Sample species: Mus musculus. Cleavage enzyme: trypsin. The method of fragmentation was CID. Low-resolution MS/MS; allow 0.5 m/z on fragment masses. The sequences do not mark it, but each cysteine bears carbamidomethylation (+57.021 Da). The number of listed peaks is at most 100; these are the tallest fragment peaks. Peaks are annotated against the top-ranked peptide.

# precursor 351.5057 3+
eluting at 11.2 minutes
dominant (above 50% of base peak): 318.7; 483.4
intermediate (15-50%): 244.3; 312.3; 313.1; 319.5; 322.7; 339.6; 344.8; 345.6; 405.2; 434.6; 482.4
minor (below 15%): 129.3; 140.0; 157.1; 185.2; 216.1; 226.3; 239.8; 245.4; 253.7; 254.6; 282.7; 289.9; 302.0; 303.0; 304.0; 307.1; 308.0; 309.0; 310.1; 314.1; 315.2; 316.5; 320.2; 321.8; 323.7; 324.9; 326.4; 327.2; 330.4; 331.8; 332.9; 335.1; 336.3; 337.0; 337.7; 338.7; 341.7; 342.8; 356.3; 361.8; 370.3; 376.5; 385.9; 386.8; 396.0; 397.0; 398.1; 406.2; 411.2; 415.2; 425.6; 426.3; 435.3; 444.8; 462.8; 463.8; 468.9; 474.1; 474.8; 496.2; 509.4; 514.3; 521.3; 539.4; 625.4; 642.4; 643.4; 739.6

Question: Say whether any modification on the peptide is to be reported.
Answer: Yes, it has phosphorylation on S7.

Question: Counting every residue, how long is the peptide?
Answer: Number of residues: 9.

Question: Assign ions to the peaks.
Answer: {"244.3": "y2 +PK", "370.3": "y6^2", "483.4": "y8^2 +PE", "322.7": "y8^3", "514.3": "b5", "642.4": "b6 +K", "321.8": "b6^2", "385.9": "y7-H3PO4^2", "356.3": "b7-H3PO4^2", "313.1": "y3-H3PO4 or b6-H2O^2", "405.2": "b7^2 or b8-H3PO4^2", "434.6": "y7^2 or y8-H3PO4^2", "318.7": "precursor-H3PO4^3", "345.6": "precursor-H2O^3", "643.4": "b6+i"}

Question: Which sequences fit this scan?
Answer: {"SPETVKS[Phospho]PK": 0.99}

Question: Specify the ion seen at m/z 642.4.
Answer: Identity of m/z 642.4: b6 - the first 6 residues (SPETVK), charge 1+.